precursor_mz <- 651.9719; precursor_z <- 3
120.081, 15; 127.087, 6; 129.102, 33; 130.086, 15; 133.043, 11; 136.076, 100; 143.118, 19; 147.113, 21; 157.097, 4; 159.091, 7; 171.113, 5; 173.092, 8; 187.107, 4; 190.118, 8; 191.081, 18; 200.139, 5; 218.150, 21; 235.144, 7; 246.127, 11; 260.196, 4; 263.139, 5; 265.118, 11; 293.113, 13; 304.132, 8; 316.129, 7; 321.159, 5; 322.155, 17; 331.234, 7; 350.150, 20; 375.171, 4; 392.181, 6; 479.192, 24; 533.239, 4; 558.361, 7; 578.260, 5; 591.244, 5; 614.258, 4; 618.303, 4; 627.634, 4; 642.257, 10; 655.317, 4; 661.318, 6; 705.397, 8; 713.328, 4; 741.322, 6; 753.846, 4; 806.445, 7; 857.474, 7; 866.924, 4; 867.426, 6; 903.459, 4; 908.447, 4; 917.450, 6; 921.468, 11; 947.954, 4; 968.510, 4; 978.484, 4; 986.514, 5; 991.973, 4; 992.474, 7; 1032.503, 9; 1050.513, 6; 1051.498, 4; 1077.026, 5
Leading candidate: YWEYVYEDTM(ox)NLIAK
ID confidence: almost certain, 99%
PTMs: oxidation on M10 | Elemental formula: C91H128N18O28S | Calculated mass: 1952.8866 Da | Mass error: +3.7 ppm | Share of listed intensity explained: 66% | Protein's organism: Trichoplusia ni | Order taken from the database: Y1-W2, N11-L12
What each peak is:
129.102,y1-H2O
130.086,y1-NH3
136.076,immonium Y
147.113,y1
159.091,immonium W
200.139,y2-H2O
218.150,y2
235.144,internal YV-CO
263.139,internal YV
265.118,internal EY-CO
293.113,internal EY
316.129,internal WE
322.155,a2
331.234,y3
350.150,b2
375.171,internal M(ox)NL
392.181,internal EYV
479.192,b3
558.361,y5
578.260,internal WEYV
614.258,a4
642.257,b4
705.397,y6
713.328,a5
741.322,b5
806.445,y7
857.474,y8-CH4SO
903.459,y8-H2O
921.468,y8
986.514,y9-CH4SO
1032.503,y9-H2O
1050.513,y9

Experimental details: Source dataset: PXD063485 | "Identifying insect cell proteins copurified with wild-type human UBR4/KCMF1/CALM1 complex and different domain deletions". The biological source of the sample is Trichoplusia ni. Sample details: strain: High Five cells; material: purified recombinant human UBR4/KCMF1/CALM1 complex with copurified insect proteins; extract: HisTrap affinity and size-exclusion purification. Protease for the digest: trypsin. The peptide ions were fragmented by HCD; the mass spectrometer was Orbitrap Exploris 480.